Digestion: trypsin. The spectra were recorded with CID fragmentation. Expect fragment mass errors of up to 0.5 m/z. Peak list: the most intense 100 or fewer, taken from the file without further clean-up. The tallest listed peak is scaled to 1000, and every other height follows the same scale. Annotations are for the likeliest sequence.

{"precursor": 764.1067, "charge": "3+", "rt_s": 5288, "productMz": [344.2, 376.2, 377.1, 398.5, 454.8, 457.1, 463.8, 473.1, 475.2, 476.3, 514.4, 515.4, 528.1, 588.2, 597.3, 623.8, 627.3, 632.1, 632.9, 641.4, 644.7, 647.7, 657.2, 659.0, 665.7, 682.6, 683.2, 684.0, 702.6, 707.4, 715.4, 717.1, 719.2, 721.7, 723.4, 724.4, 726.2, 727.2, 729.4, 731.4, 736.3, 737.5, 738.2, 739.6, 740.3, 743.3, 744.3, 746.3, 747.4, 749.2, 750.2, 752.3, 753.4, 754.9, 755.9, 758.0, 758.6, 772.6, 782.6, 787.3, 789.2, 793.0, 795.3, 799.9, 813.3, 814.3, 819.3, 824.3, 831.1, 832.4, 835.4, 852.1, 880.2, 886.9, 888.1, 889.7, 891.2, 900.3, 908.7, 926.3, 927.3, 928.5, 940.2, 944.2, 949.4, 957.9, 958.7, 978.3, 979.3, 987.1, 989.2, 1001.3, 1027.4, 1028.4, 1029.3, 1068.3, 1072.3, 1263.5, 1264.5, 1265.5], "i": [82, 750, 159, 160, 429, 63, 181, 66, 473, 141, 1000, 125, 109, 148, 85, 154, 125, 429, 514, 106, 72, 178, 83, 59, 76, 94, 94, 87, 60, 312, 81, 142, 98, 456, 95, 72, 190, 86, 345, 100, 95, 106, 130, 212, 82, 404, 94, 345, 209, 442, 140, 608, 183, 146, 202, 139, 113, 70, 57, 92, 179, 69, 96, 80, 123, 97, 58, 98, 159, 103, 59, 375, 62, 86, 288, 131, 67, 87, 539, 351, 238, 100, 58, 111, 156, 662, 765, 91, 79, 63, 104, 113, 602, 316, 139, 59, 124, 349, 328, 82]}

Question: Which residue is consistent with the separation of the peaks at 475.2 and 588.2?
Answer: The gap amounts to 113.0; the matching residue is leucine or isoleucine (L/I) at residue mass 113.1.

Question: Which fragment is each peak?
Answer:
376.2 y1
475.2 y2
588.2 y3
717.1 y4
978.3 y6
1263.5 y9
632.1 y9²⁺
739.6 y11²⁺
782.6 y12²⁺
344.2 b1
528.1 b3
627.3 b4
726.2 b5
813.3 b6
926.3 b7
1027.4 b8
514.4 b8²⁺
787.3 b13²⁺
852.1 b14²⁺
908.7 b15²⁺
957.9 b16²⁺
457.1 y2-H2O
795.3 b6-H2O
597.3 b10-H2O²⁺
377.1 y1 M+1
476.3 y2 M+1
727.2 b5 M+1
927.3 b7 M+1
1028.4 b8 M+1
1264.5 y9 M+1

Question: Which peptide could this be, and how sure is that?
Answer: [TMT6plex]-NPSVVSLTPSTFNELVK[TMT6plex]
Reliability: 99%

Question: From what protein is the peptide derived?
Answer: DnaJ homolog subfamily C member 10 (Dnajc10, Q9DC23), residues 555 to 571.

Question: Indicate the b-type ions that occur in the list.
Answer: b1, b3, b4, b5, b6, b7, b8, b13, b14, b15 and b16.

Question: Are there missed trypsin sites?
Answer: No missed cleavages.

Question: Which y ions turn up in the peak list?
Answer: y1, y2, y3, y4, y6, y9, y11 and y12.